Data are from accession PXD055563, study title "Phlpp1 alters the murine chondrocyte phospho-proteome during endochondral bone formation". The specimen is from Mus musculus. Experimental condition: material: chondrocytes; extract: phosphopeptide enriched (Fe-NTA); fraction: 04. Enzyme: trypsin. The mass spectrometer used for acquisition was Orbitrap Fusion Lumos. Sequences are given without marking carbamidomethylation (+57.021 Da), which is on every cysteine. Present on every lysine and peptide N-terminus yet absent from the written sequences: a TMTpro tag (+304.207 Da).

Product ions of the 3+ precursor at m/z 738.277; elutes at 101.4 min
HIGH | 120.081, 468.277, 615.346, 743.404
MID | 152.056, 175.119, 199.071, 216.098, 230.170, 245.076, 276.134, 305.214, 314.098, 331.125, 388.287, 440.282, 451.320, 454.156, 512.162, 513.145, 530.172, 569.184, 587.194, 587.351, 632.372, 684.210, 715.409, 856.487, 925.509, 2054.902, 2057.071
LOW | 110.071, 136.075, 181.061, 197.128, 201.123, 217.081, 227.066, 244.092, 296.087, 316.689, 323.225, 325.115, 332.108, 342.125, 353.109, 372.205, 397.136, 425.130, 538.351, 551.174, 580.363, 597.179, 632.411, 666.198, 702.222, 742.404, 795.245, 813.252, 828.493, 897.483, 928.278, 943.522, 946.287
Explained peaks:
ion	m/z
b1 +Y	468.277
b2 +F	615.346
b3 +Q	743.404
b4 +I	856.487
b5 +S	943.522
y2-18	245.076
y3-98	332.108
b5-18	925.509
a1	440.282
a2	587.351
a3	715.409
a4	828.493
int(IS)	201.123
int(SQ)	216.098
int(QD)	244.092
int(FQ)	276.134
int(SQD)	331.125
imm F	120.081
imm Y	136.075
cleaved tag	305.214
Rank 1: YFQISQDEDGS[+79.9663]ES[+79.9663]ED
Confidence: 75%
Not ruled out: YFQIS[+79.9663]QDEDGSES[+79.9663]ED (confidence 10%)
From protein: Ribosomal protein eL22-like 1 (Rpl22l1, Q9D7S7)
Location: 108-122
Measured neutral mass: 2211.809 Da